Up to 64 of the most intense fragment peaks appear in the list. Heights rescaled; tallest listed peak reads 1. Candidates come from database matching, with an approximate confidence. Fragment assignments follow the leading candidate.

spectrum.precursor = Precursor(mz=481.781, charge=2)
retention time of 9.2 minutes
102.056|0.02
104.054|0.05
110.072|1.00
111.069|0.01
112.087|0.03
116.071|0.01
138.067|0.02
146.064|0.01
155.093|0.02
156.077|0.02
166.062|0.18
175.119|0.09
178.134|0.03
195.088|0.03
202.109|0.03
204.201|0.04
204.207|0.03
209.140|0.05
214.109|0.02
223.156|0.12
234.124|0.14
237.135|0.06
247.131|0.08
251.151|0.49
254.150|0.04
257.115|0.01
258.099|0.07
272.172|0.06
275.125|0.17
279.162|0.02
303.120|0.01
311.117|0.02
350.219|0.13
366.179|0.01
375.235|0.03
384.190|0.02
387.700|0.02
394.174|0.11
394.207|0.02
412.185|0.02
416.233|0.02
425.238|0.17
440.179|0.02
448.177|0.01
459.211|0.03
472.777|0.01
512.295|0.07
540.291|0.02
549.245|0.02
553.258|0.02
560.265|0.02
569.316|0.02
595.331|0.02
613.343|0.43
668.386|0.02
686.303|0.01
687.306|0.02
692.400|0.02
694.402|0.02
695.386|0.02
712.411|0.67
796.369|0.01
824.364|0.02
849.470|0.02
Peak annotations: 110.07 = imm. H | 112.09 = imm. R-NH3 | 175.12 = y1 | 209.14 = int(HV-CO) | 223.16 = a2 | 237.14 = int(HV) | 251.15 = b2 | 350.22 = b3 | 375.24 = y3 | 416.23 = y7-H2O^2+ | 425.24 = y7^2+ | 472.78 = precursor-H2O^2+ | 512.30 = y4 | 595.33 = y5-H2O | 613.34 = y5 | 694.40 = y6-H2O | 695.39 = y6-NH3 | 712.41 = y6 | 849.47 = y7
Best hit: LHVTHTVR
Confidence in the match: 99%
Next best: none in contention
Molecular formula: C42H71N15O11 | Calculated mass: 961.5457 Da | Intensity explained: 68% | Order not fixed by the main ion series: T6-V7

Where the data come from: The sample under study is from Homo sapiens. The sample: strain: U2OS; material: cells; method: Q Exactive HF; fraction: F2. Protein digestion was performed with trypsin. Fragmentation | HCD.